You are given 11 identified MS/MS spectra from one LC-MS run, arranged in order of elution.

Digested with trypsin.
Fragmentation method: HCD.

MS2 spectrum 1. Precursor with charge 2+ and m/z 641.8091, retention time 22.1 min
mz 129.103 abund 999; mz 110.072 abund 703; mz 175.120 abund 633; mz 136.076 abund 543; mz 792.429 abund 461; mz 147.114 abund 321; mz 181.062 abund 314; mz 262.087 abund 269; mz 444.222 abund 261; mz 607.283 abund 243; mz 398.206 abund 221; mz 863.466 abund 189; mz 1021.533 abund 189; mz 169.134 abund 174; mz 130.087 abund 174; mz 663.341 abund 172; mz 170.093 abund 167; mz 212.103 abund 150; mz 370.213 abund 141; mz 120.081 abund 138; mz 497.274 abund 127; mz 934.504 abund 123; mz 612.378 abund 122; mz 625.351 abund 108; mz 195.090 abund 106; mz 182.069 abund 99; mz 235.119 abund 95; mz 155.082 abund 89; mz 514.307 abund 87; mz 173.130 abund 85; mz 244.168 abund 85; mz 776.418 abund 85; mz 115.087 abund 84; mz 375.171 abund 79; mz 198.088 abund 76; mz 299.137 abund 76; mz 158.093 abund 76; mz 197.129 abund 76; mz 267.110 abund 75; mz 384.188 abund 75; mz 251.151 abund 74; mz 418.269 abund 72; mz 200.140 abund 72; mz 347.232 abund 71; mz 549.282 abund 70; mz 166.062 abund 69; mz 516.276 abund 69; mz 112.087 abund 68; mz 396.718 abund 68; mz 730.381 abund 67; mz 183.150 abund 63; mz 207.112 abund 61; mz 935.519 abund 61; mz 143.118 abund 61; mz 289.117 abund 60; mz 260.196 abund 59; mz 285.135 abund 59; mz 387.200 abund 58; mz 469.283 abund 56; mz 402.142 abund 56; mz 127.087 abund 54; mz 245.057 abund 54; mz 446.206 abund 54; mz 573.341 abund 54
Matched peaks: 129.103 (y1-H2O); 136.076 (imm(Y)); 792.429 (y7); 147.114 (y1); 262.087 (b2); 863.466 (y8); 1021.533 (y10); 130.087 (y1-NH3); 934.504 (y9); 375.171 (internal-PNY); 198.088 (b2-CH4SO); 418.269 (y4); 347.232 (y3); 396.718 (y7^2); 260.196 (y2); 402.142 (b4-H2O); 245.057 (b2-NH3); 446.206 (internal-APNY)
ID: NM[+15.9949]SAAPNYASLK - secure, 99%
Formula: C54H87N15O19S; Calculated monoisotopic mass: 1281.6023 Da; Intensity explained: 39%; Precursor neutral mass: 1281.604 Da

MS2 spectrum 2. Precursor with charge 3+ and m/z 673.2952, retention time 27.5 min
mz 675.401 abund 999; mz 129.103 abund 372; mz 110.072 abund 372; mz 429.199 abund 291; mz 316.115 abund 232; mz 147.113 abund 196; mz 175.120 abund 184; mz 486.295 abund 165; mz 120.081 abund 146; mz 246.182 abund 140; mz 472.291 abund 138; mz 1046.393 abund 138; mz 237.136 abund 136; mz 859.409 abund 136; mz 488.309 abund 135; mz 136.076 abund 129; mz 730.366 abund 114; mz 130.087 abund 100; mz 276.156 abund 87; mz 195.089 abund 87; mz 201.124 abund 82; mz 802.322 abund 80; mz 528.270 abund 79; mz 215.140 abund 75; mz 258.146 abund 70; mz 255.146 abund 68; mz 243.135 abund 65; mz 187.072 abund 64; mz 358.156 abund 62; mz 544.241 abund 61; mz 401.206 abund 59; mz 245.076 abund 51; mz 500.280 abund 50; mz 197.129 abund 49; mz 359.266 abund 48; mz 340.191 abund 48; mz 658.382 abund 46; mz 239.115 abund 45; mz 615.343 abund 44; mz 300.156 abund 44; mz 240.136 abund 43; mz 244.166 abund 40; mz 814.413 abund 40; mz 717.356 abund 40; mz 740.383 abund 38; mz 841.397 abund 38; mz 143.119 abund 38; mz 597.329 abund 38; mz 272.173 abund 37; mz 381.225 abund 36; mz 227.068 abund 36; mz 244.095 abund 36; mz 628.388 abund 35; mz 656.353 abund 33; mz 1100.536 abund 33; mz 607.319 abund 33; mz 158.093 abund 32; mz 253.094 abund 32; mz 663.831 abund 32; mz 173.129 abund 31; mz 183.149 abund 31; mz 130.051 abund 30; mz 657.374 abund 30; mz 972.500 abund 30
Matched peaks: 129.103 (y1-H2O); 147.113 (y1); 486.295 (y4); 1046.393 (b10); 859.409 (y7); 730.366 (y6); 130.087 (y1-NH3); 276.156 (y2); 802.322 (b8); 258.146 (b2); 544.241 (b6); 340.191 (internal-EPL); 615.343 (y5); 240.136 (b2-H2O); 841.397 (y7-H2O); 597.329 (y5-H2O); 244.095 (internal-EGG); 972.500 (y8)
ID: KEGGGDEEEDLEDEPLEK - secure, 99%
Formula: C82H128N20O39; Calculated monoisotopic mass: 2016.8648 Da; Intensity explained: 28%; Precursor neutral mass: 2016.864 Da

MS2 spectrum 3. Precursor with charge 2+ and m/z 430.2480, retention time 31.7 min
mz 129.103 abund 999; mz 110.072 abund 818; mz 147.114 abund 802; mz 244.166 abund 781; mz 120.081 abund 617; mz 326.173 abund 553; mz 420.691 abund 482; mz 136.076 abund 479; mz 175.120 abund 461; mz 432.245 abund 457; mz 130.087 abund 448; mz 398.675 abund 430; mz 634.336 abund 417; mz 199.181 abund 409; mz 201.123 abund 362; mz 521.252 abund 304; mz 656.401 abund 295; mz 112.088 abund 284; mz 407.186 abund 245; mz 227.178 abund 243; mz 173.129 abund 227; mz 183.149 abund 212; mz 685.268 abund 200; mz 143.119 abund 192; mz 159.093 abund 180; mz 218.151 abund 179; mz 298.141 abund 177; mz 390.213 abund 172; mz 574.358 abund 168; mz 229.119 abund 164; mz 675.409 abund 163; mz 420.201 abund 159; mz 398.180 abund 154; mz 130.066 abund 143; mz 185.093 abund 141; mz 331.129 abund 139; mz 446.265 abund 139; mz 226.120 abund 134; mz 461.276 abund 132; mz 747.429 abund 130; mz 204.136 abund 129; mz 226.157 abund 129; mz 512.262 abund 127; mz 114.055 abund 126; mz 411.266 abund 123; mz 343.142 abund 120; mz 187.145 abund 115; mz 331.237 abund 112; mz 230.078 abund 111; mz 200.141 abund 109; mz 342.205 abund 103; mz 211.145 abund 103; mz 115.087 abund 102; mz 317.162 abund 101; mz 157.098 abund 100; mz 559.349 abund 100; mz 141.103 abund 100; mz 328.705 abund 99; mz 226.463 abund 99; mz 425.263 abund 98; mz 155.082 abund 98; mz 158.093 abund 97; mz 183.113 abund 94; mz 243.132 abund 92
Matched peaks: 129.103 (y1-H2O); 147.114 (y1); 130.087 (y1-NH3); 574.358 (y5); 675.409 (y6); 185.093 (b2); 461.276 (y4); 114.055 (b1); 157.098 (a2)
ID: [+42.0106]-AATIQSVK - probable, 90%
Formula: C37H66N10O13; Calculated monoisotopic mass: 858.4811 Da; Intensity explained: 20%; Precursor neutral mass: 858.481 Da

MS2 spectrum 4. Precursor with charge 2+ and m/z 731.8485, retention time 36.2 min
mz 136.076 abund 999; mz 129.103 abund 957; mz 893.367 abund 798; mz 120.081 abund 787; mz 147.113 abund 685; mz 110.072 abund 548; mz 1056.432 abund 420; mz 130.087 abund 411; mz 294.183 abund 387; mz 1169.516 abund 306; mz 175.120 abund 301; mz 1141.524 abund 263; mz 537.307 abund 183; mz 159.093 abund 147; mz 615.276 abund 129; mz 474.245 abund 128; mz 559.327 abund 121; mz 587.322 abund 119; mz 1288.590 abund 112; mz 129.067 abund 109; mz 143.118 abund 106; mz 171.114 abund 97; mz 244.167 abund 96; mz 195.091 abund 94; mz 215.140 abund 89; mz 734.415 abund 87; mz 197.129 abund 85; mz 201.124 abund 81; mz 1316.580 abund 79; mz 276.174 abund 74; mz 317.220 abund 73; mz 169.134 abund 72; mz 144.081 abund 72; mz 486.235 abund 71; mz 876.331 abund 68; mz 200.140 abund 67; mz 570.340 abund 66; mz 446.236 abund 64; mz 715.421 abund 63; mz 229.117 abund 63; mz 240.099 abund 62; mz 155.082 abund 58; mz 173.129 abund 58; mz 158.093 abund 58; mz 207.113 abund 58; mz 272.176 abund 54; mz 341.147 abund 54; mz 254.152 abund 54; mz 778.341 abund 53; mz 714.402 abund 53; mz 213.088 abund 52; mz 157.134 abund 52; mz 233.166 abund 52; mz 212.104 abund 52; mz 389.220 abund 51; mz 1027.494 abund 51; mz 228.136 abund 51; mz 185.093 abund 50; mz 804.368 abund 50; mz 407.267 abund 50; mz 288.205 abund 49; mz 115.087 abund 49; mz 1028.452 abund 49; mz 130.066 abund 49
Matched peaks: 136.076 (imm(Y)); 129.103 (y1-H2O); 893.367 (b7); 120.081 (imm(F)); 147.113 (y1); 1056.432 (b8); 130.087 (y1-NH3); 294.183 (y2); 1169.516 (b9); 1141.524 (a9); 615.276 (b5); 1288.590 (y10-H2O); 1316.580 (b10); 276.174 (y2-H2O); 486.235 (b4); 778.341 (b6); 407.267 (y3)
ID: RAEEEYDYLFK - secure, 99%
Formula: C67H95N15O22; Calculated monoisotopic mass: 1461.6776 Da; Intensity explained: 61%; Precursor neutral mass: 1461.682 Da

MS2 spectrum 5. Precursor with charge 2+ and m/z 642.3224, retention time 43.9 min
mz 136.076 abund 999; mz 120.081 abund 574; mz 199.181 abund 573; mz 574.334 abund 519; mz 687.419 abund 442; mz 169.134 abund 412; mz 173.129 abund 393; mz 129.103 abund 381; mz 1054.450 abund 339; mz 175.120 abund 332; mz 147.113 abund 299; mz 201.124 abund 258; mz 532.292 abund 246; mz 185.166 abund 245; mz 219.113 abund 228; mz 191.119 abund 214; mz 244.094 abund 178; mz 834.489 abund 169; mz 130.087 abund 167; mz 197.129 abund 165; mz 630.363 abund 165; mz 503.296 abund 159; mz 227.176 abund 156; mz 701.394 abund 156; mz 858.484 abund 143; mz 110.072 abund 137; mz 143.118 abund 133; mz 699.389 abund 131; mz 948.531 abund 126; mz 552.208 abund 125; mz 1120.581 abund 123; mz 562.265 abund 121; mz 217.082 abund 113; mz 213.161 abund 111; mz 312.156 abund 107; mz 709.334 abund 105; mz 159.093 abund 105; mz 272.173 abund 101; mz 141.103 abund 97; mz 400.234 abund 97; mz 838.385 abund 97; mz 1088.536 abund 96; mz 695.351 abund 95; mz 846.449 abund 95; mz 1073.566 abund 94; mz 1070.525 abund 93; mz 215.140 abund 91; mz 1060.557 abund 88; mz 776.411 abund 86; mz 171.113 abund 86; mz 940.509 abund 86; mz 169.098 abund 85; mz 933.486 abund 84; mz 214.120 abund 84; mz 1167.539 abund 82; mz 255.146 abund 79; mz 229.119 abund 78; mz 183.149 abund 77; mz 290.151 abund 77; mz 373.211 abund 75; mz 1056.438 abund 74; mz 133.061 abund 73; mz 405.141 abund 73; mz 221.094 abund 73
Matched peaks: 136.076 (imm(Y)); 120.081 (imm(F)); 574.334 (y5); 687.419 (y6); 175.120 (y1); 834.489 (y7); 503.296 (y4); 948.531 (y8); 1120.581 (y10); 221.094 (b2)
ID: YGDNFIASIQR - secure, 99%
Formula: C57H86N16O18; Calculated monoisotopic mass: 1282.6306 Da; Intensity explained: 30%; Precursor neutral mass: 1282.630 Da

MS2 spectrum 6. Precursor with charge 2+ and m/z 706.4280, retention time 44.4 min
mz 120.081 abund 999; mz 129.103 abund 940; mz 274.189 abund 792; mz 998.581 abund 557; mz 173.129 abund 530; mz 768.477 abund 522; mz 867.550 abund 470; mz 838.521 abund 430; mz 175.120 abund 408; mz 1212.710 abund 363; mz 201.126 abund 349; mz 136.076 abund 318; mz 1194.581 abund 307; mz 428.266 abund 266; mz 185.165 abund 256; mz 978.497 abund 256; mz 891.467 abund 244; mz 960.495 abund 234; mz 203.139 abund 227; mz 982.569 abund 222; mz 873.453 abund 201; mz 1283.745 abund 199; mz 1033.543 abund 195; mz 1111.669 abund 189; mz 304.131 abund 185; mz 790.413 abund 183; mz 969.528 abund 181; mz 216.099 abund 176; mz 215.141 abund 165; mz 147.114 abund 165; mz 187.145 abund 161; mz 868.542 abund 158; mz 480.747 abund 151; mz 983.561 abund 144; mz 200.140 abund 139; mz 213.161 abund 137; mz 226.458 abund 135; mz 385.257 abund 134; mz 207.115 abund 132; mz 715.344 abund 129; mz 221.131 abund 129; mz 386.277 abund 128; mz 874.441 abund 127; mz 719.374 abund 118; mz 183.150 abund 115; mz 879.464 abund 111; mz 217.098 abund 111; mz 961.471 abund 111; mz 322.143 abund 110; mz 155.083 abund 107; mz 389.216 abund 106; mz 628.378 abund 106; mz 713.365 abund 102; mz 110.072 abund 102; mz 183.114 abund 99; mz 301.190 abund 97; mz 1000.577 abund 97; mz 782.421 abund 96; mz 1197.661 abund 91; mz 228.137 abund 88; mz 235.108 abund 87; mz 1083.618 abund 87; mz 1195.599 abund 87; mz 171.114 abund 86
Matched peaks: 998.581 (y9); 768.477 (y7); 867.550 (y8); 175.120 (y1); 1212.710 (y11); 1283.745 (y12); 1111.669 (y10); 200.140 (b2); 385.257 (y3); 183.114 (b2-NH3); 301.190 (b3)
ID: KATLMVGNVLPLR - secure, 99%
Formula: C63H114N18O16S; Calculated monoisotopic mass: 1410.8381 Da; Intensity explained: 22%; Precursor neutral mass: 1410.841 Da
Likely also present: VLNTGSPITVPVGR, 2+, precursor 705.41. Ions: 213.161 (b2); 428.266 (y4); 628.378 (y6); 838.521 (y8); 982.569 (y10); 1083.618 (y11); 1197.661 (y12)

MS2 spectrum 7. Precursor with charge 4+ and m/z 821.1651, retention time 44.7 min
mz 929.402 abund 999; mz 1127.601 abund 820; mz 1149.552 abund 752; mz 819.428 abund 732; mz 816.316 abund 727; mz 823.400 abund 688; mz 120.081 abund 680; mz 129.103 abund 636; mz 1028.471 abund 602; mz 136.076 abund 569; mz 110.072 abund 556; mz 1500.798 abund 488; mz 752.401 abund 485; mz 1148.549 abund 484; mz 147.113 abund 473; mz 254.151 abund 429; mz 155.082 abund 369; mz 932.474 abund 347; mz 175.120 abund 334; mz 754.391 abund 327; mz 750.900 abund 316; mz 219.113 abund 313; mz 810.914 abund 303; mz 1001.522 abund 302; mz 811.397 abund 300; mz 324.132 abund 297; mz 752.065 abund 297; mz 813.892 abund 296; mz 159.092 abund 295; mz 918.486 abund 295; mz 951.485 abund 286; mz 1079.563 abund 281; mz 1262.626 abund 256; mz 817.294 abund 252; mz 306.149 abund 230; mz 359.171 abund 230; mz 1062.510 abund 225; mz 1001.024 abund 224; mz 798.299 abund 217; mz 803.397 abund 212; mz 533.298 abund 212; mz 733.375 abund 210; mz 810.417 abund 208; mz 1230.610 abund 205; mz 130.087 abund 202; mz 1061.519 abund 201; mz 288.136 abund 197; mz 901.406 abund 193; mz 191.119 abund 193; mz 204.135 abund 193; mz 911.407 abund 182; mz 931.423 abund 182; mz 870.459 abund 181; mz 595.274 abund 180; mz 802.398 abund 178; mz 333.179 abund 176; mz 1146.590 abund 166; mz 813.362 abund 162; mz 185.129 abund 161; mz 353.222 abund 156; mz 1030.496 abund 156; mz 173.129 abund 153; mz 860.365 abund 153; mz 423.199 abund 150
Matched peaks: 929.402 (b8); 1127.601 (y21^2); 819.428 (y15^2); 816.316 (b7); 129.103 (y1-H2O); 1028.471 (b9); 136.076 (imm(Y)); 110.072 (imm(H)); 1500.798 (y14); 752.401 (y21^3 isotope); 147.113 (y1); 254.151 (internal-VPG); 155.082 (internal-PG); 750.900 (y14^2); 810.914 (y15-NH3^2); 1001.522 (y18^2 isotope); 324.132 (b3); 752.065 (y21^3); 813.892 (b15-H2O^2); 918.486 (y8); 951.485 (y17^2); 1001.024 (y18^2); 798.299 (b7-H2O); 733.375 (y6); 810.417 (y15-H2O^2); 130.087 (y1-NH3); 901.406 (a8); 353.222 (internal-VPGV); 423.199 (b4)
ID: EGHVDYDLVPGVVYTHPEVASVGKTEEQVK - probable, 90%
Formula: C146H225N37O49; Calculated monoisotopic mass: 3280.6252 Da; Intensity explained: 56%; Precursor neutral mass: 3280.631 Da

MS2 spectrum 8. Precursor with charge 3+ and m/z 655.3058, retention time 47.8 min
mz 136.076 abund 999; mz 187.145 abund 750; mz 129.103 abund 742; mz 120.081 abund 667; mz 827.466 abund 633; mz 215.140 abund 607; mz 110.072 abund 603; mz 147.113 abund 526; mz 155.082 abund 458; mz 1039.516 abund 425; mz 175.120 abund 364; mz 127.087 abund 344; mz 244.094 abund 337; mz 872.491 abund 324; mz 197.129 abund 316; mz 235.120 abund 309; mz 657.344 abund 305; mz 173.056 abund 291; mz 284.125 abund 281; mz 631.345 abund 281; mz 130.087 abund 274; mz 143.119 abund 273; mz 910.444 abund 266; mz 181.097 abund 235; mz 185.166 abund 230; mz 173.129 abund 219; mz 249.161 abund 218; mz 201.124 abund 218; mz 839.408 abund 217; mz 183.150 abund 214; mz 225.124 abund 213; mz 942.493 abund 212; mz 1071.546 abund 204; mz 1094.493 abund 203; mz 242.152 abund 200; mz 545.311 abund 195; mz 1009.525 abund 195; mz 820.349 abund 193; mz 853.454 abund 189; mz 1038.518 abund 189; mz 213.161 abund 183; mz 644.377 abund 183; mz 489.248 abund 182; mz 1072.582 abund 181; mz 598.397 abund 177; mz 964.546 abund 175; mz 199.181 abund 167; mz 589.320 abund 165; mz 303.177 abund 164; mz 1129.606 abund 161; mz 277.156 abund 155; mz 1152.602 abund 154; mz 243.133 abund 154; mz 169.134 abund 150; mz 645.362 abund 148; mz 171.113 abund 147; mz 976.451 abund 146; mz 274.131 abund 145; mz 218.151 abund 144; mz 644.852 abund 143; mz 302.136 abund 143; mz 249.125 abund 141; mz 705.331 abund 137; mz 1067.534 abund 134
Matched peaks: 136.076 (imm(Y)); 129.103 (y1-H2O); 110.072 (imm(H)); 147.113 (y1); 244.094 (b3); 173.056 (b2); 130.087 (y1-NH3); 820.349 (y6)
ID: DGALQM[+15.9949]LATNIDYEEHK - probable, 90%
Formula: C83H130N22O31S; Calculated monoisotopic mass: 1962.8993 Da; Intensity explained: 22%; Precursor neutral mass: 1962.896 Da

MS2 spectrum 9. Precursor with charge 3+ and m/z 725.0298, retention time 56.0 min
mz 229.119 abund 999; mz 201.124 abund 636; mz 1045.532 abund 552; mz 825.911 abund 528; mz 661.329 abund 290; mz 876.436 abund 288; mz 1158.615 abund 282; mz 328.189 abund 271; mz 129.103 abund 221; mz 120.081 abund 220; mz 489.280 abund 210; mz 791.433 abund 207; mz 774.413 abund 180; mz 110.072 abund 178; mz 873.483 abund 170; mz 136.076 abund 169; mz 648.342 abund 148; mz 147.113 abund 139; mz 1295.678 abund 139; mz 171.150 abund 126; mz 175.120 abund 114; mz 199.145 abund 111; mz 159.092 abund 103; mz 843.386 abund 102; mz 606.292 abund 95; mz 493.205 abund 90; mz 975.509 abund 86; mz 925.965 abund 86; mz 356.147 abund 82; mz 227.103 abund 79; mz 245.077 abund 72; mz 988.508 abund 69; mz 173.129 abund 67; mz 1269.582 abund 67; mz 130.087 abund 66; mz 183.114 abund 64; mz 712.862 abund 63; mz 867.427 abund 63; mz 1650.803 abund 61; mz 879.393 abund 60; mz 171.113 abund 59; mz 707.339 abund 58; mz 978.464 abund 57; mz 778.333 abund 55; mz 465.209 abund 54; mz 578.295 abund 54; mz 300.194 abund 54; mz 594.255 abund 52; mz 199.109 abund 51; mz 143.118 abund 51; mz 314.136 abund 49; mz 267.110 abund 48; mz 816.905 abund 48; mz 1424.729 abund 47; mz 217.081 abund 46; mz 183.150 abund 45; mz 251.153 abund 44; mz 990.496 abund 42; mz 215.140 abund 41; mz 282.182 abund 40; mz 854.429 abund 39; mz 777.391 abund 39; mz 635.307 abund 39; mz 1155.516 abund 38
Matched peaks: 201.124 (y2-NH3); 129.103 (y1-H2O); 120.081 (imm(F)); 791.433 (y7); 774.413 (y7-NH3); 147.113 (y1); 843.386 (b7); 245.077 (b2); 1269.582 (b11); 130.087 (y1-NH3); 183.114 (y3^2); 978.464 (b17^2); 314.136 (internal-DPT); 217.081 (a2); 1155.516 (b10)
ID: DEIVRDDPTNNIPDTIFAK - probable, 90%
Formula: C94H149N25O34; Calculated monoisotopic mass: 2172.0699 Da; Intensity explained: 25%; Precursor neutral mass: 2172.068 Da

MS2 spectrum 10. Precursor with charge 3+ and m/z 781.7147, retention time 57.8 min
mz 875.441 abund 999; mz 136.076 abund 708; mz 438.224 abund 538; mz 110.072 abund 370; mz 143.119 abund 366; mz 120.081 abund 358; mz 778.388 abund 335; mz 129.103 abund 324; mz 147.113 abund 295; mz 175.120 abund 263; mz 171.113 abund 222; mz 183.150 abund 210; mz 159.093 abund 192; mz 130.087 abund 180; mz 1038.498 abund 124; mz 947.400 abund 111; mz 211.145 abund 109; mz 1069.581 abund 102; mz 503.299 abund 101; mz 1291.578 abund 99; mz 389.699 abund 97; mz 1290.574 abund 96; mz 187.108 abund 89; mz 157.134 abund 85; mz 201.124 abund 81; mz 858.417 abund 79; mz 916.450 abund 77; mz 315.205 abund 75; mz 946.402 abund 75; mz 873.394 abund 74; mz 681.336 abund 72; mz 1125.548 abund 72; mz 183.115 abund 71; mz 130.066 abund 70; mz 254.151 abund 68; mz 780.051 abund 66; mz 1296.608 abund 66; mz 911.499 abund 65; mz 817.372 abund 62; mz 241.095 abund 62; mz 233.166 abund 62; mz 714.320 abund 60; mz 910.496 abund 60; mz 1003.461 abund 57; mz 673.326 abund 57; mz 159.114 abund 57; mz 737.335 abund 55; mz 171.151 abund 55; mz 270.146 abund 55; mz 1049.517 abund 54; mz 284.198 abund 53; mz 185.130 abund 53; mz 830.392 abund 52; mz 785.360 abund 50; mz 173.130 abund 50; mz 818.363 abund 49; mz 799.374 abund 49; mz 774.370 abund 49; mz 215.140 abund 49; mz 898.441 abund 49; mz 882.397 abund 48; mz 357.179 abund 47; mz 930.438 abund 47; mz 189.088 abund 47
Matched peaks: 875.441 (y8); 136.076 (imm(Y)); 438.224 (y8^2); 143.119 (internal-IG-CO); 120.081 (imm(F)); 778.388 (y7); 175.120 (y1); 171.113 (internal-IG); 1038.498 (y9); 389.699 (y7^2); 187.108 (b2); 858.417 (y8-NH3); 916.450 (b9-H2O); 681.336 (y6); 1125.548 (y10); 1296.608 (y12); 159.114 (a2); 270.146 (b3-H2O); 284.198 (internal-LIG); 215.140 (internal-TL); 357.179 (b4-H2O); 189.088 (internal-ST)
ID: VSTSVDMTLIGNSYPPSQGSFR - probable, 90%
Formula: C101H159N27O35S; Calculated monoisotopic mass: 2342.1213 Da; Intensity explained: 54%; Precursor neutral mass: 2342.122 Da

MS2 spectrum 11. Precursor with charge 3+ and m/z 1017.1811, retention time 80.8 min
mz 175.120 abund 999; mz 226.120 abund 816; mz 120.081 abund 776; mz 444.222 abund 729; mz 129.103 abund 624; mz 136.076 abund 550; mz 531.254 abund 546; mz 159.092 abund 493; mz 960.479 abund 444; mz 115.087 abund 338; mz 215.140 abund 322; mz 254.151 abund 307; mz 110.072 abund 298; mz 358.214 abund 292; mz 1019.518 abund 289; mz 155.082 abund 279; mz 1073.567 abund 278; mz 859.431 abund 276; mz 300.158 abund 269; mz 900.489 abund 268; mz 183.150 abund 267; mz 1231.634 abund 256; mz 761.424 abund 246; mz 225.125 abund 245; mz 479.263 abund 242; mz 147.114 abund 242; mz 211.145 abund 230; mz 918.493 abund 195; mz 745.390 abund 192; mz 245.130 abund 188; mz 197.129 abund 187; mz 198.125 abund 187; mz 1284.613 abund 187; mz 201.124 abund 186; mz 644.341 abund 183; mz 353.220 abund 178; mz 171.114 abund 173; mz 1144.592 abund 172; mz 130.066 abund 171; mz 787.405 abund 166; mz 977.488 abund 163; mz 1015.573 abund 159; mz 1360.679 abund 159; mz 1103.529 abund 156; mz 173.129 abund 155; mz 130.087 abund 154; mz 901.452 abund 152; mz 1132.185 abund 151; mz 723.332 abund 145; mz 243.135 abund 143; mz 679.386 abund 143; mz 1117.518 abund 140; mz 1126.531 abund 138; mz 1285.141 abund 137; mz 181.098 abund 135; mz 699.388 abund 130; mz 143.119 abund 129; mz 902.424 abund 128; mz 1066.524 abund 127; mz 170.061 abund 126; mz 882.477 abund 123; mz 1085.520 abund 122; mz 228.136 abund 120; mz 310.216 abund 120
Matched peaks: 175.120 (y1); 120.081 (imm(F)); 444.222 (y4); 531.254 (y5); 159.092 (imm(W)); 960.479 (y9); 358.214 (internal-PFL); 1073.567 (y10); 859.431 (y8); 300.158 (internal-PTT); 900.489 (b9-H2O); 1231.634 (y12); 918.493 (b9); 745.390 (y7); 644.341 (y6); 1144.592 (y11); 787.405 (b8-H2O); 1360.679 (y13); 1066.524 (y21^2)
ID: TTSGTPFLIPTTGTGAWESALTNTLSPGDR - probable, 90%
Formula: C133H209N35O47; Calculated monoisotopic mass: 3048.5040 Da; Intensity explained: 41%; Precursor neutral mass: 3048.521 Da